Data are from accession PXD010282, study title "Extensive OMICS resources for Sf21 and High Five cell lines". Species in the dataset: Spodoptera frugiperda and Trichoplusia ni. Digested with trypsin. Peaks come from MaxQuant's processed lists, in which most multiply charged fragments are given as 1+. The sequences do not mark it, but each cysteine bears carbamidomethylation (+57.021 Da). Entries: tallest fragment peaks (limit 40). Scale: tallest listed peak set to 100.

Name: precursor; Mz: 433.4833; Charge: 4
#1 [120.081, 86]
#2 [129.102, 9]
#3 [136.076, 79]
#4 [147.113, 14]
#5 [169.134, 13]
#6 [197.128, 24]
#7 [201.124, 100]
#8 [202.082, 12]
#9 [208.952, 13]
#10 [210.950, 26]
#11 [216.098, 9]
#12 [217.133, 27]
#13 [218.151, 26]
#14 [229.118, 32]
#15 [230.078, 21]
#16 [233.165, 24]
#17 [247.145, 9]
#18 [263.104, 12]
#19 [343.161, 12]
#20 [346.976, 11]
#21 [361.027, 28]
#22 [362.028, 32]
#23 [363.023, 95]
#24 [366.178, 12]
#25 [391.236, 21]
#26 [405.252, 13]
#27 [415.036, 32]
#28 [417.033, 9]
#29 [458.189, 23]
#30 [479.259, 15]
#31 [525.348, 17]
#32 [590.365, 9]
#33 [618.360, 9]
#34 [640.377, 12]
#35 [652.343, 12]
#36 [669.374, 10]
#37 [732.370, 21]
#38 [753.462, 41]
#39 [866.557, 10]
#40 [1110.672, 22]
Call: DINDYPFILDHIKK
Assignment confidence: confident
Mods: none
Molecular formula: C81H123N19O23
Theoretical neutral mass: 1729.9039 Da
Precursor error: +0.1 ppm
Share of listed intensity explained: 51%
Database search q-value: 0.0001
Organism: Trichoplusia ni
Precursor neutral mass: 1729.904 Da
Assignments:
#1 [120.081, 86] imm(F)
#2 [129.102, 9] y1-H2O
#3 [136.076, 79] imm(Y)
#4 [147.113, 14] y1
#5 [169.134, 13] ?
#6 [197.128, 24] ?
#7 [201.124, 100] a2
#8 [202.082, 12] int. ND-CO
#9 [208.952, 13] ?
#10 [210.950, 26] ?
#11 [216.098, 9] ?
#12 [217.133, 27] ?
#13 [218.151, 26] ?
#14 [229.118, 32] b2
#15 [230.078, 21] int. ND
#16 [233.165, 24] ?
#17 [247.145, 9] ?
#18 [263.104, 12] ?
#19 [343.161, 12] b3
#20 [346.976, 11] ?
#21 [361.027, 28] ?
#22 [362.028, 32] ?
#23 [363.023, 95] ?
#24 [366.178, 12] int. LDH
#25 [391.236, 21] ?
#26 [405.252, 13] ?
#27 [415.036, 32] ?
#28 [417.033, 9] ?
#29 [458.189, 23] b4
#30 [479.259, 15] int. ILDH
#31 [525.348, 17] y4
#32 [590.365, 9] ?
#33 [618.360, 9] ?
#34 [640.377, 12] y5
#35 [652.343, 12] ?
#36 [669.374, 10] ?
#37 [732.370, 21] ?
#38 [753.462, 41] y6
#39 [866.557, 10] ?
#40 [1110.672, 22] y9